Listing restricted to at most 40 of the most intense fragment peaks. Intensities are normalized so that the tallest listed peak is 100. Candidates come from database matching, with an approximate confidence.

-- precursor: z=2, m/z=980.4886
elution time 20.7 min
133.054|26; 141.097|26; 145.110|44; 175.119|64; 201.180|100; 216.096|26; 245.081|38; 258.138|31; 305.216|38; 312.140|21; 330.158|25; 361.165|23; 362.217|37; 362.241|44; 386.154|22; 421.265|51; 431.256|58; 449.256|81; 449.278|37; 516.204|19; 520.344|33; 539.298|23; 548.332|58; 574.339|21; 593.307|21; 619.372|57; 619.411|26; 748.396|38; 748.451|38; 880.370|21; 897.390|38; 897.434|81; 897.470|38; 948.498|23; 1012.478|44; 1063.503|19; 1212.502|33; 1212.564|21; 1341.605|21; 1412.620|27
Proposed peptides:
#1 (+304.21)-GSVAEAEDC(+57.02)YNTALR: high
Modifications: an iTRAQ 8-plex tag on the N-terminus and carbamidomethylation on C9
Calculated monoisotopic mass: 1958.9311 Da
Matched intensity: 36%
Cleavages seen: 6 of 14
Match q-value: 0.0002
From protein: UDP-N-acetylglucosamine--peptide N-acetylglucosaminyltransferase 110 kDa subunit (Ogt, P56558)
Precursor neutral mass: 1958.963 Da
What each peak is: 175.119 = y1, 574.339 = y5, 897.434 = y7, 1412.620 = y12, 548.332 = b3, 619.372 = b4, 948.498 = b7, 1063.503 = b8, 431.256 = b2-H2O, 421.265 = a2, 520.344 = a3, 305.216 = tag ion

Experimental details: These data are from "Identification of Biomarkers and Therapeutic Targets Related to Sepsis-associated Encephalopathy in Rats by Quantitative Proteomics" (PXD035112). The specimen is from Rattus norvegicus. The study looks for brain proteins altered in sepsis-associated encephalopathy in a rat model. Rats got cecal ligation and puncture (CLP) or sham surgery, whole brains were taken 24 h later, and pooled brain lysates from both groups were compared by isobaric-labelled quantitative proteomics. The enzyme used for digestion was trypsin. Spectra were acquired on TripleTOF 5600.